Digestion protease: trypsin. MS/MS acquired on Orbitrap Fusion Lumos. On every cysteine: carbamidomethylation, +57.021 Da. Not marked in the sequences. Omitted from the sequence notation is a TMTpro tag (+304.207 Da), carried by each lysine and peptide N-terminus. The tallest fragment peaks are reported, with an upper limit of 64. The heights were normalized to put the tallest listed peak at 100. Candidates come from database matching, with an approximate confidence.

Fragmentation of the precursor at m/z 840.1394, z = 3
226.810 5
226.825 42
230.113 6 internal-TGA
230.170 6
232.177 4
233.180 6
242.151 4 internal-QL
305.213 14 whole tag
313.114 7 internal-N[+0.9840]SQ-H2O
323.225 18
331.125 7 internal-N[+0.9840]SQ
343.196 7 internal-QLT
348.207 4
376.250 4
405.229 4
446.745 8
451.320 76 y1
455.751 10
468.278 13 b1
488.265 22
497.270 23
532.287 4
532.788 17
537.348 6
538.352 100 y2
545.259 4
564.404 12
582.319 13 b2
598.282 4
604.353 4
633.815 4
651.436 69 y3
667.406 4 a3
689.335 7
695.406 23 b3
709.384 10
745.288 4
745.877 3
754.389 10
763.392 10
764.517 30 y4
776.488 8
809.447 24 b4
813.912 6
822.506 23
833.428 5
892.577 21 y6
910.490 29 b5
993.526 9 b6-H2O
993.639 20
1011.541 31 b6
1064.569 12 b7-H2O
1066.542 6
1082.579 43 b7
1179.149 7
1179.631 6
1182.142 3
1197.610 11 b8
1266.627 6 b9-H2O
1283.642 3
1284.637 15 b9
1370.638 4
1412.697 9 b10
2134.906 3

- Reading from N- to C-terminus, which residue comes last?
  Lysine (K)

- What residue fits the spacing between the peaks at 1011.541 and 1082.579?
  Taking the difference yields 71.038, in agreement with alanine (A), residue mass 71.037.

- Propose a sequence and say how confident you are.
  * YNLNTTAN[+0.9840]SQLTGALLSK | very high

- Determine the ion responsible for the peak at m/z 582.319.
  mz=582.319; ion=b2; description=the first 2 residues (YN), charge 1+

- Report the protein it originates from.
  Uncharacterized protein (Bd2726, Q6MJP4), residues 381 to 398.

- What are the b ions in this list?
  b1, b2, b3, b4, b5, b6, b7, b8, b9 and b10.

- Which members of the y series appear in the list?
  y1, y2, y3, y4 and y6.